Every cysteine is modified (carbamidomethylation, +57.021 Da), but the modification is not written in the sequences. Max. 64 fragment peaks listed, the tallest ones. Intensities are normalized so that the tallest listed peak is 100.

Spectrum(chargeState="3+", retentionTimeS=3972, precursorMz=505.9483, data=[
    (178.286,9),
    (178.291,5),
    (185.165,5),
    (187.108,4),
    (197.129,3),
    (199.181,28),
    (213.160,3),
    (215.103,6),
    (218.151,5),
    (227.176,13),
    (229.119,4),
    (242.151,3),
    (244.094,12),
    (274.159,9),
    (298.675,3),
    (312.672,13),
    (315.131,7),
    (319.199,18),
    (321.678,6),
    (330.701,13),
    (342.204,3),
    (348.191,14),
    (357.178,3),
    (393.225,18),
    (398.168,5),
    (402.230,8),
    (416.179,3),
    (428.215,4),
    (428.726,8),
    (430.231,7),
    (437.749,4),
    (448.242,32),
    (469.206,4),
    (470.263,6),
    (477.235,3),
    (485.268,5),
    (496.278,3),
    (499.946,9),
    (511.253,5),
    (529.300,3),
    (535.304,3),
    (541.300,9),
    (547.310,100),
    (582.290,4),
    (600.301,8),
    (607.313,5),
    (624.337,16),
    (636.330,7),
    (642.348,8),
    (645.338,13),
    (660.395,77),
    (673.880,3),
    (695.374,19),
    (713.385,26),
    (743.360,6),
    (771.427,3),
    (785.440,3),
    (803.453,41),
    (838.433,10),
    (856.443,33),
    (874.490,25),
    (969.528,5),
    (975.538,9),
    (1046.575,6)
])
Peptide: LIDQATAE(me)IVETAK
Probability: 0.90
Alternatives: -
Formula: C66H114N16O24
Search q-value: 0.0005
Protein match: Small ribosomal subunit protein uS10 (rpsJ, P0A7R7)
Neutral mass: 1514.823 Da
Order not fixed by the main ion series: A13-K14
Peak annotations: 185.165 internal-IV-CO, 187.108 internal-AE(me)-CO, 199.181 a2, 213.160 internal-IV, 215.103 internal-AE(me), 218.151 y2, 227.176 b2, 229.119 internal-ID, 244.094 internal-DQ, 274.159 y5++, 315.131 internal-DQA, 319.199 y3, 330.701 y6++, 342.204 b3, 357.178 internal-IDQ, 393.225 y7-H2O++, 402.230 y7++, 416.179 internal-DQAT, 428.215 internal-IDQA, 430.231 y4-H2O, 437.749 y8++, 448.242 y4, 470.263 b4, 499.946 precursor-H2O+++, 529.300 y5-H2O, 541.300 b5, 547.310 y5, 624.337 b6-H2O, 636.330 y12-H2O++, 642.348 b6, 645.338 y12++, 660.395 y6, 695.374 b7-H2O, 713.385 b7, 785.440 y7-H2O, 803.453 y7, 838.433 b8-H2O, 856.443 b8, 874.490 y8, 969.528 b9, 975.538 y9, 1046.575 y10

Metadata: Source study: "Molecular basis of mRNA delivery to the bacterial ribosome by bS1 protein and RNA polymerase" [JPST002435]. Material from Escherichia coli was analysed. Recorded for this sample: fraction: peptide SEC fraction 9. Digested with trypsin. Fragmentation by HCD; spectra measured on Orbitrap Fusion Lumos.